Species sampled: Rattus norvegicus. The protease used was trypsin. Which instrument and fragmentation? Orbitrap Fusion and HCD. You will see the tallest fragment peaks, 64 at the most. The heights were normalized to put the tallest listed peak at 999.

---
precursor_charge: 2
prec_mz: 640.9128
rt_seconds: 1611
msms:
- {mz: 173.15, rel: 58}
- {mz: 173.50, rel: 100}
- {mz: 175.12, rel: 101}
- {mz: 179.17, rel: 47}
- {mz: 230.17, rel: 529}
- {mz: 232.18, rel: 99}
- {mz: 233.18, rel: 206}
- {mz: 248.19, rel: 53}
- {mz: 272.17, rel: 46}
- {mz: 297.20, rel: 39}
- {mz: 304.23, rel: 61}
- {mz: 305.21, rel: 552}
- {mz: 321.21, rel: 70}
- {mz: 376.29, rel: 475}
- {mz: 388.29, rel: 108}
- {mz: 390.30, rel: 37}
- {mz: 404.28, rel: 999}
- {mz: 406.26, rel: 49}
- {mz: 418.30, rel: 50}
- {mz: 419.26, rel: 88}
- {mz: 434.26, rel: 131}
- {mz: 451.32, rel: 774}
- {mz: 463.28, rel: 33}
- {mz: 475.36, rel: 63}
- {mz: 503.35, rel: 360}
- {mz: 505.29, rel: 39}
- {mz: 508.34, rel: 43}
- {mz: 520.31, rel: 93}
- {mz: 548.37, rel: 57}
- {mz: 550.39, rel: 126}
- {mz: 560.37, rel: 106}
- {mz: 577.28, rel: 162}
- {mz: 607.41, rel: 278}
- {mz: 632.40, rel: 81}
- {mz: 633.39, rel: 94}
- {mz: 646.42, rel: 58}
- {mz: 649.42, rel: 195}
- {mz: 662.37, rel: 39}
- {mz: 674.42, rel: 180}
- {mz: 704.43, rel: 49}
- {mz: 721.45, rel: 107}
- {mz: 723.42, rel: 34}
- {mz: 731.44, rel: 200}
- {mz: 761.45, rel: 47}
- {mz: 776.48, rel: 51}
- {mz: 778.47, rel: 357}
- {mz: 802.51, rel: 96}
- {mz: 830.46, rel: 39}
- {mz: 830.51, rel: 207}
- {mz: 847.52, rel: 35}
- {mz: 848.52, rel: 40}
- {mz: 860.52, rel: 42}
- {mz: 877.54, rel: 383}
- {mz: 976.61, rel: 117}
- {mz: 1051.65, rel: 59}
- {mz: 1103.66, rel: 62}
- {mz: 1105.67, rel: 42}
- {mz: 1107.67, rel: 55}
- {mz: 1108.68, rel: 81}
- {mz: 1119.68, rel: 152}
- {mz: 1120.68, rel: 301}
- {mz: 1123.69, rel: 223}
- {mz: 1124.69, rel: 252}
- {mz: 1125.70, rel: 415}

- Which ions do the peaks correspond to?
    305.21 intact tag
  376.29 a1
  404.28 b1
  451.32 y1
  475.36 a2
  503.35 b2
  550.39 y2
  560.37 b3
  607.41 y3
  632.40 p-NH3 2+
  646.42 a4
  674.42 b4
  704.43 y4-NH3
  721.45 y4
  731.44 b5
  761.45 y5-NH3
  778.47 y5
  802.51 a6
  830.51 b6
  860.52 y6-NH3
  877.54 y6

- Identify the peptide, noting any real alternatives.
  {"[TMTpro]-VVGNGVK[TMTpro]": "99%"}

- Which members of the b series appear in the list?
  b1, b2, b3, b4, b5 and b6.

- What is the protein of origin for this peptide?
  Glypican 5 (Gpc5, A0ABK0LRH5), residues 505 to 511.